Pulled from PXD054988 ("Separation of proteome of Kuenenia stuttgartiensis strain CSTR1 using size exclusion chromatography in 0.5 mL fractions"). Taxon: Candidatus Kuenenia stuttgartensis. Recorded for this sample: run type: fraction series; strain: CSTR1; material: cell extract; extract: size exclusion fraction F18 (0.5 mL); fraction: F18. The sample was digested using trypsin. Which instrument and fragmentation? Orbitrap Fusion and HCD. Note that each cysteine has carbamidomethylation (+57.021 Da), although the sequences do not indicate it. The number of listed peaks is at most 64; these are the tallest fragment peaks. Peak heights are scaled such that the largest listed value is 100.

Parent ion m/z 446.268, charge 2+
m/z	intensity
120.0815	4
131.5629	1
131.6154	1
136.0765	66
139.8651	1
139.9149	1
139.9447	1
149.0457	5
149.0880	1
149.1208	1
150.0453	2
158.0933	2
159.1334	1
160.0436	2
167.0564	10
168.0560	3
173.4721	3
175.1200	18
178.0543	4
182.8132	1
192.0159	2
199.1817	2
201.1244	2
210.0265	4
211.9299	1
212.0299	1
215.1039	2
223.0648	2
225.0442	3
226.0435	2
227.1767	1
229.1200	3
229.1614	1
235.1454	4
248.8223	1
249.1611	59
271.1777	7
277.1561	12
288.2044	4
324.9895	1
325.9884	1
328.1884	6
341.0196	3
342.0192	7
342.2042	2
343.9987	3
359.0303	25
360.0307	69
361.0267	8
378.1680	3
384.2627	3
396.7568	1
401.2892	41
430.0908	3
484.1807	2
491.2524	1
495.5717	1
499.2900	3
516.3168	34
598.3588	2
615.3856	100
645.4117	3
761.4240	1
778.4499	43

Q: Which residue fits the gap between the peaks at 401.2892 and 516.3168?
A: The residue mass of aspartate (D) is 115.0269, which matches the gap of 115.0276.

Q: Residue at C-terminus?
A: R = arginine.

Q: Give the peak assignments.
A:
175.1200 y1 +R
288.2044 y2 +L
401.2892 y3 +L
516.3168 y4 +D
615.3856 y5 +V
778.4499 y6 +Y
277.1561 b2 +LY
491.2524 b4 +VD
158.0933 y1-NH3
271.1777 y2-NH3
384.2627 y3-NH3
499.2900 y4-NH3
598.3588 y5-NH3
761.4240 y6-NH3
249.1611 a2
199.1817 int(LL-CO)
201.1244 int(DL-CO)
215.1039 int(VD)
227.1767 int(LL)
229.1200 int(DL)
328.1884 int(VDL)
342.2042 int(DLL)
378.1680 int(YVD)
136.0765 imm. Y

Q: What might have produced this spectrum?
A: LYVDLLR (prob. 99%)

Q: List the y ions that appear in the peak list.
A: y1, y2, y3, y4, y5 and y6.

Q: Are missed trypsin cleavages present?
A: It has none.

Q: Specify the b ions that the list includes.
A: b2 and b4.

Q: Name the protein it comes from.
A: Cobalt-precorrin-3b C17-methyltransferase (cobA_3, A0A2C9CKP3, Kuenenia stuttgartiensis), residues 31 to 37.